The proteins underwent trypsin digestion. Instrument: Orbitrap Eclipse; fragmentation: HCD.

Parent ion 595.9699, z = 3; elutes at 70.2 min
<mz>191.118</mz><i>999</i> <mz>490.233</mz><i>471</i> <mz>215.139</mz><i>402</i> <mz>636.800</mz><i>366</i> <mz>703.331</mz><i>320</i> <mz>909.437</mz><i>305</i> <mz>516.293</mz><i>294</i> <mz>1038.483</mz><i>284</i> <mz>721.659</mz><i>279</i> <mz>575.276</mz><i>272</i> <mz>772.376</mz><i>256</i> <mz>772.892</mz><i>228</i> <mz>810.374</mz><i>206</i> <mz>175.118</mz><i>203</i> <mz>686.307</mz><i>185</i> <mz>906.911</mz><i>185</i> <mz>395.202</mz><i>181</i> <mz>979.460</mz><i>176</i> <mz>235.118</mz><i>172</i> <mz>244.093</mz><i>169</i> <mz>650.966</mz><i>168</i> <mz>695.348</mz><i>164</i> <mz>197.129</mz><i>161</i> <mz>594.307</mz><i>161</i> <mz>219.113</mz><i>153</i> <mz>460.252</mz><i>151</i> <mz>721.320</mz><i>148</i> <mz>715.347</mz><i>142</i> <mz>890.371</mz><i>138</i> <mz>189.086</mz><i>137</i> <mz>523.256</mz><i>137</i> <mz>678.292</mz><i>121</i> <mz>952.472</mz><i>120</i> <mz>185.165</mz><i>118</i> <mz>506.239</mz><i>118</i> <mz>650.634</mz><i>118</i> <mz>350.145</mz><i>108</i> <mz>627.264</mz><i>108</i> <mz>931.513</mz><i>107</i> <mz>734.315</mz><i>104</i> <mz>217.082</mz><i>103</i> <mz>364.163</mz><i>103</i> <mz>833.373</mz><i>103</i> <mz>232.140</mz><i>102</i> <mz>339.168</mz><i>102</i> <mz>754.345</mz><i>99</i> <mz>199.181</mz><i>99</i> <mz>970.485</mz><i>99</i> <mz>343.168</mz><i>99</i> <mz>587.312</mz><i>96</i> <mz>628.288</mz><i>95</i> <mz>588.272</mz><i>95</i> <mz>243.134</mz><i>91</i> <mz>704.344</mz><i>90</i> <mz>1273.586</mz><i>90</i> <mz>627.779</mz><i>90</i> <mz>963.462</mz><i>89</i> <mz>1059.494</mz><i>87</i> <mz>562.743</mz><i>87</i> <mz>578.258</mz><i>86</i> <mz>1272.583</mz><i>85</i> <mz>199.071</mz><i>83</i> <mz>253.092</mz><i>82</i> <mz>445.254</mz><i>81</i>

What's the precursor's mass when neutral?
It is 1784.888 Da, since (m/z − 1.00728) × 3 gives that value.

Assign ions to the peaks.
y1+ +R at 175.12 | y2+ +G at 232.14 | y4+ +VE at 460.25 | y5+ +D at 575.28 | y6+ +Q at 703.33 | y9+ +DQI at 1059.49 | y10++ +K at 594.31 | y13++ +NEL at 772.38 | b2+ +EL at 243.13 | b8+ at 970.49 | y3-H2O+ at 343.17 | y6-NH3+ at 686.31 | b3-H2O+ at 339.17 | b8-H2O+ at 952.47 | a2+ at 215.14

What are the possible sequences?
ELNELKDQIQDVEGR
Conf.: 0.99
Further peaks fit a co-eluting peptide: AFPDHFTYEPHEVDATQGYR (4+), giving b2+ at 219.11 | y3+ at 395.20 | y6+ at 695.35 | y7+ at 810.37 | y8+ at 909.44 | y9+ at 1038.48